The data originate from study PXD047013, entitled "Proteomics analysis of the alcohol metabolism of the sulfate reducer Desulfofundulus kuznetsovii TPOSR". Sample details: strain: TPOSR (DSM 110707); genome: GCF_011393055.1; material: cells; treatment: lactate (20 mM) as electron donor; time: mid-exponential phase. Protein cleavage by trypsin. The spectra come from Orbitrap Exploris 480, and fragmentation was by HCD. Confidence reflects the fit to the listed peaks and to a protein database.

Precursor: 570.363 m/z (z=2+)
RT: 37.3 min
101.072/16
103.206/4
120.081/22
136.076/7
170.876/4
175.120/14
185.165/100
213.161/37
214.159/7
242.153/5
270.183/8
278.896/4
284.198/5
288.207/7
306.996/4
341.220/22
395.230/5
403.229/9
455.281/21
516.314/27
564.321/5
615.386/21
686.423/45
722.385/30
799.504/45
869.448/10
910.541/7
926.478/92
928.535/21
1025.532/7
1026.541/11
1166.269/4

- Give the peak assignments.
  y1 (175.120) | y3 (403.229) | y4 (516.314) | y5 (615.386) | y6 (686.423) | y7 (799.504) | b2 (213.161) | b3 (341.220) | y8-NH3 (910.541) | y8-H2O(2+) (455.281) | a2 (185.165) | int IQ (242.153) | int LAV (284.198) | imm. Q (101.072)

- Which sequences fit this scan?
  VIQLAVLIDR
Confidence in the match: high
Other contenders: none close